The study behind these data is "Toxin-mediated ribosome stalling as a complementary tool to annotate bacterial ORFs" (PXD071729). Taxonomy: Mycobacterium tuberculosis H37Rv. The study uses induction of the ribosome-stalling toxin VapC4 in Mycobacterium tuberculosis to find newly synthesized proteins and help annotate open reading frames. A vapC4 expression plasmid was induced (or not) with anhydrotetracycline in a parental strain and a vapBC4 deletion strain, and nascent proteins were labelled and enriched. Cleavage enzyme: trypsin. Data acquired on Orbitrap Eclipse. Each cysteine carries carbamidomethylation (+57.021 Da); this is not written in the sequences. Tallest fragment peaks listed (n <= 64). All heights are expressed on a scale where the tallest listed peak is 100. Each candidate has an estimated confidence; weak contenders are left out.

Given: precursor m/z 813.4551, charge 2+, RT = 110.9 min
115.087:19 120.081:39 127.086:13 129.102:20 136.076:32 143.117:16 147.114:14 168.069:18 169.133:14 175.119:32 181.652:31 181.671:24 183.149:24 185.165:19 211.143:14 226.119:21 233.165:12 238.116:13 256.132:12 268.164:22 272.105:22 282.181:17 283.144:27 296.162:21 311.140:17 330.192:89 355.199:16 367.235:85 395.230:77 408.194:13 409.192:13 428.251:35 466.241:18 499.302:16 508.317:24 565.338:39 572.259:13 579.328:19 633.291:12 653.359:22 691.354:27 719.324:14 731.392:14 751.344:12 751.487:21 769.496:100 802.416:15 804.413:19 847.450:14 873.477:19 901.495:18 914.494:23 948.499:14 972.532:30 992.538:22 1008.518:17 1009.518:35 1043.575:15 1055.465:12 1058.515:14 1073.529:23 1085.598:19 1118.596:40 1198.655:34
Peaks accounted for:
mz,ion
268.164,a3
282.181,PIA internal
296.162,b3
367.235,a4
395.230,b4
428.251,y5
466.241,y10-NH3++
508.317,b5
565.338,b6
653.359,y7
847.450,y9
948.499,y10
1043.575,y11-H2O
1118.596,y12
1198.655,b12
Potential peptides:
  [Gln->pyro-Glu]-QLAVLGLTGHPQPIAAG	99%
Modified residues: cyclisation to pyroglutamate on the N-terminus
Calculated mass: 1624.8937 Da
Mass error: +1.2 ppm
Intensity explained: 30%
Backbone bonds with an ion: 8 of 16
Protein: Acid phosphatase (gpm2, Q6MWZ7)
Position in protein: 187-203
Observed mass: 1624.896 Da
Order not shown by the fragments: Q1-A3, G9-H10, P11-Q12, P13-G17